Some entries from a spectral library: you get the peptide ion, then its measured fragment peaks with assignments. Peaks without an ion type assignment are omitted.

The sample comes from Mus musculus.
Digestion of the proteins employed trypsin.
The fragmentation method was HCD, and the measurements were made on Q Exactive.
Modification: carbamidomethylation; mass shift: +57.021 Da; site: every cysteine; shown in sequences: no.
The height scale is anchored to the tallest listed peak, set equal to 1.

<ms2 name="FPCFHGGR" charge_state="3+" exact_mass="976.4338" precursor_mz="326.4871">
<mzs>70.07 110.07 120.08 133.04 175.12 213.61 230.10 258.09 277.46 289.16 358.65 367.16 415.69 426.22 573.29 733.32</mzs>
<intensities>0.52 0.10 1.00 0.02 0.06 0.05 0.06 0.07 0.06 0.09 0.02 0.08 0.08 0.07 0.08 0.07</intensities>
<label>"immonium P" "immonium H" "immonium F" "immonium C(cam)" "y1" "y4^2" "internal-PC-CO" "internal-PC" "y7^3" "y3" "y6-NH3^2" "y6^2" "y7^2" "y4" "y5" "y6"</label>
</ms2>
Estimated confidence: 99%